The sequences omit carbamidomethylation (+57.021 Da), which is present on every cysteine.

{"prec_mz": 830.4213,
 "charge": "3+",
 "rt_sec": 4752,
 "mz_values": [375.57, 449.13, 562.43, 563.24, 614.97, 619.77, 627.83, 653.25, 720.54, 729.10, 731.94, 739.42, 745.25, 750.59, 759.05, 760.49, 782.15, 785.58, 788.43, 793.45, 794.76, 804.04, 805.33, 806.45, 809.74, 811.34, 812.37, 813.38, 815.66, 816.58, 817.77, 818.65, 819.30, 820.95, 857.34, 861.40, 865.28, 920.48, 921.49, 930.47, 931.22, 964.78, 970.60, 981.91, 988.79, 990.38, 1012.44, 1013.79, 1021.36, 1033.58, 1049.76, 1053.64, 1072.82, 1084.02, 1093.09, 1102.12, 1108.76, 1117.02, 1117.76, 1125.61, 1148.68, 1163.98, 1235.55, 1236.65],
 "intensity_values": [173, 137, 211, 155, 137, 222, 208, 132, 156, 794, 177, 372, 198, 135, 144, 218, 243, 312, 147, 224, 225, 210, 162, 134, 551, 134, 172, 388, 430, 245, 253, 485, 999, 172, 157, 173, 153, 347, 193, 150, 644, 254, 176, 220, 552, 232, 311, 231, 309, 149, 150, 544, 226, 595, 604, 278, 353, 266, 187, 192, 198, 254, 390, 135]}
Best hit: RENKNLQEEISDLTEQLGSTGK (98%)
PTMs: none | Share of listed intensity explained: 39% | Backbone bonds with an ion: 12 of 21 | Protein: Myosin-7 (Myh7, Q91Z83) | Species: Mus musculus
Interpreted peaks:
ion	m/z
y5	449.13
b10²⁺	627.83
b12²⁺ or b19³⁺	729.10
y14²⁺	739.42
b13²⁺	785.58
y15²⁺	804.04
y8	819.30
y9	920.48
y9+i	921.49
b16²⁺	964.78
y18²⁺	981.91
b8	1012.44
b17²⁺	1021.36
y10	1033.58
b18²⁺	1049.76
b19-H2O²⁺	1084.02
b19²⁺	1093.09
y11	1148.68
y12	1235.55
y12+i	1236.65

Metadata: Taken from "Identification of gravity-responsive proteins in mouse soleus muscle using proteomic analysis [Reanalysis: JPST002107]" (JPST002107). The sample under study is from Mus musculus. Sample conditions: strain: C57BL/6J; material: soleus muscle; treatment: hindlimb unloading. The peptides come from proteins digested with trypsin. The spectra were recorded on LTQ Orbitrap Elite. Expect fragment mass errors of up to 0.5 m/z.